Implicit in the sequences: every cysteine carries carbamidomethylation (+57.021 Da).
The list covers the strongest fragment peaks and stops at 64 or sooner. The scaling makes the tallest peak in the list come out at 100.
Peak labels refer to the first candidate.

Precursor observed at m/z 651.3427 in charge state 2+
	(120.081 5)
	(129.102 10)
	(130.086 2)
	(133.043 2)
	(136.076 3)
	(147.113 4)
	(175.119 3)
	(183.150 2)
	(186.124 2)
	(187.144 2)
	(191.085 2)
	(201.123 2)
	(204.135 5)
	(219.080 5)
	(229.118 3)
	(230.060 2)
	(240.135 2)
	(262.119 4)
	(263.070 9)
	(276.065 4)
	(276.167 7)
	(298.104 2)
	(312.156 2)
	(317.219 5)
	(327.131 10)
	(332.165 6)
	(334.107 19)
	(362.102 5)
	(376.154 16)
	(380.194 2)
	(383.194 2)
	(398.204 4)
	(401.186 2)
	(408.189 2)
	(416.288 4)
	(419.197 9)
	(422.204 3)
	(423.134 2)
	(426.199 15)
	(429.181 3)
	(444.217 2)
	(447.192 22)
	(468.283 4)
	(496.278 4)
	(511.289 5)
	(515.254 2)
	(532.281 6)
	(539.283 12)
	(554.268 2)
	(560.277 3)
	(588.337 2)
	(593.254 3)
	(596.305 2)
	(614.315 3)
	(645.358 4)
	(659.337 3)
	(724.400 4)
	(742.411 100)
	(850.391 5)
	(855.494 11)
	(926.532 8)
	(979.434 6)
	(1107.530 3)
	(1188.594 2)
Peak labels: 147.113 [y1], 204.135 [y2], 317.219 [y3], 416.288 [y4], 588.337 [y6], 645.358 [y7], 742.411 [y8], 855.494 [y9], 926.532 [y10], 1188.594 [y12], 229.118 [b2], 376.154 [b3], 447.192 [b4], 560.277 [b5], 129.102 [y1-H2O], 130.086 [y1-NH3], 186.124 [y2-H2O], 724.400 [y8-H2O], 312.156 [b3-CH4SO], 383.194 [b4-CH4SO], 429.181 [b4-H2O], 496.278 [b5-CH4SO], 201.123 [a2], 419.197 [a4], 532.281 [a5], 191.085 [internal M[+15.9949]A-CO], 219.080 [internal M[+15.9949]A], 263.070 [internal DM[+15.9949]], 327.131 [internal PGGD], 332.165 [internal M[+15.9949]AL], 334.107 [internal DM[+15.9949]A], 426.199 [internal PGGDV], 539.283 [internal PGGDVI]
Matches:
* IDM[+15.9949]ALPGGDVIGK: firm, 99%
Modifications: oxidation on M3; Molecular formula: C56H96N14O19S; Precursor mass error: +0.9 ppm; Explained intensity: 76%; Cleavages seen: 11 of 12; Order not shown by the fragments: G8-D9

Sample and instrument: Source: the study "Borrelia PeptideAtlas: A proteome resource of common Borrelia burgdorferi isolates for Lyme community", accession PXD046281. Organism of origin: Borreliella burgdorferi. Sample details: run type: fraction series; strain: B31-5A4; extract: total proteome, high pH reversed-phase fractionation; fraction: fraction 2.